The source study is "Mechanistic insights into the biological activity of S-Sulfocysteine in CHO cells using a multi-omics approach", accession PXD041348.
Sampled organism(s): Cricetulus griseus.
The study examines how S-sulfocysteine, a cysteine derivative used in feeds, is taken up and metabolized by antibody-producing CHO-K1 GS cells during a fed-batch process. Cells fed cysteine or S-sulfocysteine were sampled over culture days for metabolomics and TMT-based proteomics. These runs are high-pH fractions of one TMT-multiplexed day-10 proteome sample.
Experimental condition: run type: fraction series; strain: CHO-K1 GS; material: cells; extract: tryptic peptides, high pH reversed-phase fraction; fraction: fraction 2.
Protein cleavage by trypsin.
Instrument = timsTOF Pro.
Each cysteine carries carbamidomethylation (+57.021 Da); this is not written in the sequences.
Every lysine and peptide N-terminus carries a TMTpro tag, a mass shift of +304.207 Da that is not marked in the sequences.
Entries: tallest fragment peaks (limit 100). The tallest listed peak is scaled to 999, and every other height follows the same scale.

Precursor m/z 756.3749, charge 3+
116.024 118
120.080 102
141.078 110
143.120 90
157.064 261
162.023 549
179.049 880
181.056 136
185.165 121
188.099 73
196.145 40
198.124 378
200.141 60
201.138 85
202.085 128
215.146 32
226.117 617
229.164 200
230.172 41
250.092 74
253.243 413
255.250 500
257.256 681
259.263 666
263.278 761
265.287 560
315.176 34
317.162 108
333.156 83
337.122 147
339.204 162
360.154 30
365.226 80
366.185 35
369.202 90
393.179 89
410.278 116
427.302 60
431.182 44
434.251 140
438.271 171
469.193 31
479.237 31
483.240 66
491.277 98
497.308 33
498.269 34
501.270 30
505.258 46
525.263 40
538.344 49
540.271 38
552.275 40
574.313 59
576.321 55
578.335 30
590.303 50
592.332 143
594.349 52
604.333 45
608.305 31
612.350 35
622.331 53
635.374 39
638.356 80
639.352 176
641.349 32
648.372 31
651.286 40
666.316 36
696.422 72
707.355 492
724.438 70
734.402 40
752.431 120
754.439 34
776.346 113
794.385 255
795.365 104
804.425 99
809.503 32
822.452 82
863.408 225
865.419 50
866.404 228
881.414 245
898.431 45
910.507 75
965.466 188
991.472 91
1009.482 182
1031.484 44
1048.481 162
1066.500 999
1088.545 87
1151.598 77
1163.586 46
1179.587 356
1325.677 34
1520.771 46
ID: EGTDSSQGIPQLVSNISAC (confidence 99%)
PTMs: only the fixed ones | Backbone bonds with an ion: 13 of 18 | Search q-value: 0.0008 | Measured neutral mass: 2266.103 Da | Order not fixed by the main ion series: Q11-V13, S14-I16, S17-A18
Ions assigned: {"179.049": "y1", "337.122": "y3", "339.204": "internal IPQ", "360.154": "internal SSQG", "434.251": "b1", "438.271": "internal PQLV", "491.277": "b2", "574.313": "b3-H2O", "592.332": "b3", "639.352": "internal PQLVSN", "651.286": "y6", "707.355": "b4", "794.385": "b5", "863.408": "b6-H2O", "881.414": "b6", "991.472": "y9", "1009.482": "b7", "1048.481": "b8-H2O", "1066.500": "b8", "1088.545": "y10", "1179.587": "b9"}